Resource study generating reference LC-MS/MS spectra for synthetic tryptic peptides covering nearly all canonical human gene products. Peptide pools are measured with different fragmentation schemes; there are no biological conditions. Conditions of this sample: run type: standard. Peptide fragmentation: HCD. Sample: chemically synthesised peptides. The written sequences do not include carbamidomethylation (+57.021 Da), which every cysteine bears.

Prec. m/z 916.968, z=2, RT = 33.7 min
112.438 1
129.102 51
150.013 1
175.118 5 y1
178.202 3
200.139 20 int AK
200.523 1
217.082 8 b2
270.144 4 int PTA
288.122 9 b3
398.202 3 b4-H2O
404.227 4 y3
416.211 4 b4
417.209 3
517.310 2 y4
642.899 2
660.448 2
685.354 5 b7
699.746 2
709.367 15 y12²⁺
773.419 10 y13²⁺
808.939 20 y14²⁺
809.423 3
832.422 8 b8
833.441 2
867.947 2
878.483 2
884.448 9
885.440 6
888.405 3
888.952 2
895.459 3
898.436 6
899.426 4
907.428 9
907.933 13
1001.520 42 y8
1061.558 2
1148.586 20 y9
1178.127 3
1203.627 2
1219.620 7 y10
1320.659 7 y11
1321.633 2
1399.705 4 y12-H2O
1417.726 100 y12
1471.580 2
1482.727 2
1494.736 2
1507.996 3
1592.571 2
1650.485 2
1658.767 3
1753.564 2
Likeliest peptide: TDAKPTAFPCQVLTQR
Assignment confidence: almost certain, 99%
Modified residues: only the fixed ones; Molecular formula: C79H129N23O25S; Bond coverage: 10 of 15; Precursor neutral mass: 1831.921 Da; Order taken from the database: T1-D2, P9-V12, T14-Q15